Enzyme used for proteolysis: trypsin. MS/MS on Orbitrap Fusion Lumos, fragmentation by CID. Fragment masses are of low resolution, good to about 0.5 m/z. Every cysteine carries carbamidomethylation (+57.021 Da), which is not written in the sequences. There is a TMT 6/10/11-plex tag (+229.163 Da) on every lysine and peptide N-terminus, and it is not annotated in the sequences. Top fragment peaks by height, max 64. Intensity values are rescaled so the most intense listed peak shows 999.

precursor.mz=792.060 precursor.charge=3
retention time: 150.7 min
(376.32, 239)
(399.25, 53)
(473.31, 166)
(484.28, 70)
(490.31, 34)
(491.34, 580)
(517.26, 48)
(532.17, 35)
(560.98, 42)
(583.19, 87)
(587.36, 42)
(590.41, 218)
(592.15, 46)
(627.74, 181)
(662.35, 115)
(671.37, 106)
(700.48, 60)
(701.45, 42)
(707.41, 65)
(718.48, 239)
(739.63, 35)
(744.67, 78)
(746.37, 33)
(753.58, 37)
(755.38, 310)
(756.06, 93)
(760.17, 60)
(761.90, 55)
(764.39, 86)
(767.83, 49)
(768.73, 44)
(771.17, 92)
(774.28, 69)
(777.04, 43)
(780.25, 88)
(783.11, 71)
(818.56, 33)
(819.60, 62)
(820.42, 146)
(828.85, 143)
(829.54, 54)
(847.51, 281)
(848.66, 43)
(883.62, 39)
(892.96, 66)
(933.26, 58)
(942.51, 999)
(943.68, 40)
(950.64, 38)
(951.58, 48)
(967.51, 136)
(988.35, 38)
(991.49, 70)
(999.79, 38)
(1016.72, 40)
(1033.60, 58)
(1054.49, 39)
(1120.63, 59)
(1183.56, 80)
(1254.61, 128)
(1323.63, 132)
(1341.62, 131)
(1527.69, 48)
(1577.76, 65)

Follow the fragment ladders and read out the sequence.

Neutral mass 2373.158 Da (precursor m/z 792.060, 3+).

Take water plus a proton (19.018) as the start and read the y series from the C-terminus:
y1 376.32: +357.30 = K(+229.16)
y2 491.34: +115.02 = D
y3 590.41: +99.07 = V
y4 718.48: +128.07 = Q
y5 847.51: +129.03 = E
y6 1033.60: +186.09 = W
y7 1120.63: +87.03 = S
Gap between the last y ion and the whole peptide (MH+): 1253.54 = a gap of unknown composition

Reading from the N-terminal end, the b series starts at a proton (1.007):
b? 707.41: +706.40 = a gap of unknown composition
b? 820.42: +113.01 = L/I
b? 967.51: +147.09 = F
b? 1054.49: +86.98 = S
b? 1183.56: +129.07 = E
b? 1254.61: +71.05 = A
b? 1341.62: +87.01 = S
b? 1527.69: +186.07 = W

What the steps support is <706.40>LFSEASWEQVDK; they leave the rest open. Mass does not tell L from I, so L stands for either.

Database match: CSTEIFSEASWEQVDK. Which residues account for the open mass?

Gap 706.40 -> (tmt)-C(cam)STE (706.316)
Peptide mass: 2373.156 Da (calculated).

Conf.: 99%
Fragment matches: 942.51 b14++, 491.34 y2+, 755.38 b11-H2O++, 847.51 y5+, 718.48 y4+, 376.32 y1+, 590.41 y3+, 627.74 b9++, 473.31 y2-H2O+, 820.42 b5+, 828.85 b12++, 967.51 b6+, 1323.63 b10-H2O+, 1341.62 b10+, 1254.61 b9+, 662.35 b10-H2O++, 671.37 b10++, 583.19 b8-H2O++, 764.39 b11++, 1183.56 b8+, 892.96 b13++, 707.41 b4+, 700.48 y4-H2O+, 1120.63 y7+, 1033.60 y6+, 517.26 y6++, 1527.69 b11+, 848.66 y5+ isotope, 587.36 y8-H2O++, 560.98 y7++, 1054.49 b7+